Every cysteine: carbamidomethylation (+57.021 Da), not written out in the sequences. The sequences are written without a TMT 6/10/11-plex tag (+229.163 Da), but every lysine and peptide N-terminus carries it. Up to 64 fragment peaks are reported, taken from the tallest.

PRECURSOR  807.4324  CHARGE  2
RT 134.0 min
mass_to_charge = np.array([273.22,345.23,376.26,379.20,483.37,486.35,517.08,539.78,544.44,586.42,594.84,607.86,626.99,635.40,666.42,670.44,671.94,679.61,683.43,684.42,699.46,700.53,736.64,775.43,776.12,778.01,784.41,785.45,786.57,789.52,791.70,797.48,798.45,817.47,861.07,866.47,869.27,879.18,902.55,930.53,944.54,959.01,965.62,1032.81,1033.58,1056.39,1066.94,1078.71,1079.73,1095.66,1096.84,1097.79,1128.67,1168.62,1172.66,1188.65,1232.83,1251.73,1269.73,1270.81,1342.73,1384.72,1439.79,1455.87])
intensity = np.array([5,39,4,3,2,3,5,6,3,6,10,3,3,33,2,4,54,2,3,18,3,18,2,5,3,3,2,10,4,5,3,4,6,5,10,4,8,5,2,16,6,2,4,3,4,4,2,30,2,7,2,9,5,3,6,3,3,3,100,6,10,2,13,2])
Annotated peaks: 486.35: y4 | 684.42: y6 +PT | 797.48: y7 +I | 944.54: y8 +F | 1172.66: y10 +PM | 1269.73: y11 +P | 635.40: y11++ | 345.23: b1 +D | 670.44: b4 +PPM | 817.47: b5 +F | 930.53: b6 +I | 1128.67: b8 +PT | 1439.79: b11 +PVD | 273.22: y2-NH3 | 666.42: y6-H2O | 1251.73: y11-H2O | 789.52: a5 | 902.55: a6 | 798.45: precursor-H2O++ | 1270.81: y11 M+1
Putative peptide: DPPMFIPTPVDR, very high, 99%
Modifications: only the fixed ones
Share of listed intensity explained: 51%
Cleavages seen: 7 of 11
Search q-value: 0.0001
Measured neutral mass: 1612.850 Da

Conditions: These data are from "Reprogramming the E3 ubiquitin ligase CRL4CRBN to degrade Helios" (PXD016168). Species: Homo sapiens. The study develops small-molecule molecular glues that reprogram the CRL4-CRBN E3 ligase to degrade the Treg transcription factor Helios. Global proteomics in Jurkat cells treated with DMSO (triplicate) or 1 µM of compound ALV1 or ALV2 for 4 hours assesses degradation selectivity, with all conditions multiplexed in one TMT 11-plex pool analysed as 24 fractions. Sample conditions: run type: fraction series; strain: Jurkat; material: cells; health: T-cell acute lymphoblastic leukemia cell line; time: 4 hours; tmt channels: vehicle (DMSO) x3, ALV1 1 µM, ALV2 1 µM; fraction: 10. Digestion: trypsin. Precursors were fragmented using CID; instrument: Orbitrap Fusion Lumos. Fragment masses are of low resolution, good to about 0.5 m/z.